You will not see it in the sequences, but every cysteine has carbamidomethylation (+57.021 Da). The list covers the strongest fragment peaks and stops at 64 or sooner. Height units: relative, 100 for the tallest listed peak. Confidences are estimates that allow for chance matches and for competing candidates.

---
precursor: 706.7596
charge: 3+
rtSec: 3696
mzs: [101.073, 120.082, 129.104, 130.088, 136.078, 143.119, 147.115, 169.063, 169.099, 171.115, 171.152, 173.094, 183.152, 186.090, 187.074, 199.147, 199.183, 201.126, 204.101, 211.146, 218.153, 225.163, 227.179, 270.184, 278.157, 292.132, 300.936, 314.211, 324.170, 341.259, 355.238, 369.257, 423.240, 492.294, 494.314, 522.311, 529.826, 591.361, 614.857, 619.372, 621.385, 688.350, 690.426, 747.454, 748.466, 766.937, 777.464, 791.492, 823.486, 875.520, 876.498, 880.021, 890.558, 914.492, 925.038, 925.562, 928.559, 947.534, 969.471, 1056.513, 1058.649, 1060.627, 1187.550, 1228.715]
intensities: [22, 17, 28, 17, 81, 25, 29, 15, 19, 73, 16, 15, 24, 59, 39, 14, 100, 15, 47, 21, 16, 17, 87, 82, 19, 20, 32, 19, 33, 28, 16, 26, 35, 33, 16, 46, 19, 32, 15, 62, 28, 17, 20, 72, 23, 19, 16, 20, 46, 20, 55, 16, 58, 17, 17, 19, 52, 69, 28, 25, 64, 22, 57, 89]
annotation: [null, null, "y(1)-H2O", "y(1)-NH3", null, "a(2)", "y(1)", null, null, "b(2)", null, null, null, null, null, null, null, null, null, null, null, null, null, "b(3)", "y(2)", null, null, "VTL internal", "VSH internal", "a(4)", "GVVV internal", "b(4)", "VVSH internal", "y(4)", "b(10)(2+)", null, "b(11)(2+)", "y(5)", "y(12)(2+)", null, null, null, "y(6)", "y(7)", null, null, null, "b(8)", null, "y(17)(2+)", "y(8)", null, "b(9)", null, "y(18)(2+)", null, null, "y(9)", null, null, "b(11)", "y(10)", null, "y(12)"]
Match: LGVVVVSHVPAIAEGVVTLMK
How sure: firm, 99%
PTMs: none; Monoisotopic mass: 2117.2282 Da; Precursor mass error: +13.6 ppm; Explained intensity: 48%; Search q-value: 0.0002; Protein match: phosphoenolpyruvate--glycerone phosphotransferase (dhaM, A0AAW9K1T7); Organism: Carnobacterium maltaromaticum; Neutral mass: 2117.257 Da; Residues the ladder does not order: L1-G2, V5-H8, T18-L19

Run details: Recorded for this sample: material: bacterial cells; medium: meat simulation medium; time: exponential growth phase. The proteins underwent trypsin digestion. The spectra come from Q Exactive HF-X, and fragmentation was by HCD.